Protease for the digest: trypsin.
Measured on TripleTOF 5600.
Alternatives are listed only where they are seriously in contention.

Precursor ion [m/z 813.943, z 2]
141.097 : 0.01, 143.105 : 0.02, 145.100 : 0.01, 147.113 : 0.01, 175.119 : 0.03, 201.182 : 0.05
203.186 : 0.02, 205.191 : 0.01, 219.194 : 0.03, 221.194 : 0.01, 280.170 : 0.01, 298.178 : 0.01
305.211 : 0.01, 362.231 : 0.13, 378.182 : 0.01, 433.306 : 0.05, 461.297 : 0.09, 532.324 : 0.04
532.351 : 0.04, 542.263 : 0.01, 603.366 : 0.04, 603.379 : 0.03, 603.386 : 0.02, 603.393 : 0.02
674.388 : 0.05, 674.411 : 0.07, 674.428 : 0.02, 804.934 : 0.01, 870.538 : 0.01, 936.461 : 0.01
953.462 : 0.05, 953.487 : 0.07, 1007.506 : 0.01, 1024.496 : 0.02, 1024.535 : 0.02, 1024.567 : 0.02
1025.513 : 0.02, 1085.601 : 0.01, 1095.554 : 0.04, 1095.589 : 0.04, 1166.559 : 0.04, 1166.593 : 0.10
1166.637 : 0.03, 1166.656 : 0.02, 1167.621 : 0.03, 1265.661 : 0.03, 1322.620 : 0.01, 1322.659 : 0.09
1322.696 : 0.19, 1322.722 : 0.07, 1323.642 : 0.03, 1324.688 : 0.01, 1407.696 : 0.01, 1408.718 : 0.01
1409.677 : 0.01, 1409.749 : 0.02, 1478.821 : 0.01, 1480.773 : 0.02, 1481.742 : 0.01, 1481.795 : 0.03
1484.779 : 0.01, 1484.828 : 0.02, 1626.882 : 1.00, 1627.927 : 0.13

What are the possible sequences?
[+304.2054]-GVAAAPVTNFYGR - near certain, 99%

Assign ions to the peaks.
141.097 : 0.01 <none>, 143.105 : 0.02 <none>, 145.100 : 0.01 <none>, 147.113 : 0.01 <none>, 175.119 : 0.03 <y1>, 201.182 : 0.05 <none>
203.186 : 0.02 <none>, 205.191 : 0.01 <none>, 219.194 : 0.03 <none>, 221.194 : 0.01 <none>, 280.170 : 0.01 <none>, 298.178 : 0.01 <PVT internal>
305.211 : 0.01 <tag ion>, 362.231 : 0.13 <b1>, 378.182 : 0.01 <y3-NH3>, 433.306 : 0.05 <a2>, 461.297 : 0.09 <b2>, 532.324 : 0.04 <none>
532.351 : 0.04 <none>, 542.263 : 0.01 <y4>, 603.366 : 0.04 <none>, 603.379 : 0.03 <b4>, 603.386 : 0.02 <none>, 603.393 : 0.02 <none>
674.388 : 0.05 <none>, 674.411 : 0.07 <b5>, 674.428 : 0.02 <none>, 804.934 : 0.01 <precursor-H2O++>, 870.538 : 0.01 <b7>, 936.461 : 0.01 <y8-NH3>
953.462 : 0.05 <none>, 953.487 : 0.07 <y8>, 1007.506 : 0.01 <y9-NH3>, 1024.496 : 0.02 <none>, 1024.535 : 0.02 <y9>, 1024.567 : 0.02 <none>
1025.513 : 0.02 <none>, 1085.601 : 0.01 <none>, 1095.554 : 0.04 <y10>, 1095.589 : 0.04 <none>, 1166.559 : 0.04 <none>, 1166.593 : 0.10 <y11>
1166.637 : 0.03 <none>, 1166.656 : 0.02 <none>, 1167.621 : 0.03 <none>, 1265.661 : 0.03 <y12>, 1322.620 : 0.01 <none>, 1322.659 : 0.09 <none>
1322.696 : 0.19 <none>, 1322.722 : 0.07 <none>, 1323.642 : 0.03 <none>, 1324.688 : 0.01 <none>, 1407.696 : 0.01 <none>, 1408.718 : 0.01 <none>
1409.677 : 0.01 <none>, 1409.749 : 0.02 <none>, 1478.821 : 0.01 <none>, 1480.773 : 0.02 <none>, 1481.742 : 0.01 <none>, 1481.795 : 0.03 <none>
1484.779 : 0.01 <none>, 1484.828 : 0.02 <none>, 1626.882 : 1.00 <precursor>, 1627.927 : 0.13 <none>